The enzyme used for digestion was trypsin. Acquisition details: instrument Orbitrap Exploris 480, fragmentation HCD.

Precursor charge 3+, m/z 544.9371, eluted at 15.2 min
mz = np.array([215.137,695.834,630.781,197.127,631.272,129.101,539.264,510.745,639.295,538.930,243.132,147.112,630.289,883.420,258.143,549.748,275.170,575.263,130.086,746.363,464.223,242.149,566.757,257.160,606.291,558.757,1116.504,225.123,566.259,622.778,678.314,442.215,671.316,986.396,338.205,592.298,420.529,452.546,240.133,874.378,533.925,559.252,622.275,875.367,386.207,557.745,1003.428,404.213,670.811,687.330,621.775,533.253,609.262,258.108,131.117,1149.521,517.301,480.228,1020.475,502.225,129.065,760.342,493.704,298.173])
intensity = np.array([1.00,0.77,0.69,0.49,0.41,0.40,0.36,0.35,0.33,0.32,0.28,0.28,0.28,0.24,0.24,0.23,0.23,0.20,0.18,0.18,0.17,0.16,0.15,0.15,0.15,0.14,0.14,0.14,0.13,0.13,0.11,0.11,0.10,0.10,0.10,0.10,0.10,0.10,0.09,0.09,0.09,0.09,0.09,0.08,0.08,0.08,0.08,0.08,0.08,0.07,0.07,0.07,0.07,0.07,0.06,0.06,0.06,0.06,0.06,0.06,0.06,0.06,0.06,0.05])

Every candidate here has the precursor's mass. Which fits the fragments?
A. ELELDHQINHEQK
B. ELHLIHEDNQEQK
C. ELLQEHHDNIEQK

Answer: C
Matches (b and y ions) = 5 for A, 5 for B and 16 for C.

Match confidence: almost certain
Explained peaks:
m/z 215.137: a2
m/z 695.834: y11^2
m/z 630.781: y10-NH3^2
m/z 129.101: y1-H2O
m/z 539.264: p-NH3^3
m/z 510.745: y8^2
m/z 639.295: y10^2
m/z 538.930: p-H2O^3
m/z 243.132: b2
m/z 147.112: y1
m/z 630.289: y10-H2O^2
m/z 883.420: y7
m/z 258.143: y2-NH3
m/z 549.748: b9-H2O^2
m/z 275.170: y2
m/z 575.263: y9^2
m/z 130.086: y1-NH3
m/z 746.363: y6
m/z 464.223: y11^3
m/z 242.149: internal-LQ
m/z 566.757: y9-NH3^2
m/z 257.160: y2-H2O
m/z 606.291: b10-H2O^2
m/z 558.757: b9^2
m/z 1116.504: b9
m/z 225.123: b2-H2O
m/z 566.259: y9-H2O^2
m/z 442.215: y7^2
m/z 671.316: b11-H2O^2 M+1
m/z 338.205: b3-H2O
m/z 386.207: y3-H2O
m/z 404.213: y3
m/z 670.811: b11-H2O^2
m/z 687.330: y11-NH3^2
m/z 258.108: internal-QE
m/z 1149.521: y9
m/z 517.301: y4
m/z 1020.475: y8
m/z 502.225: y8-NH3^2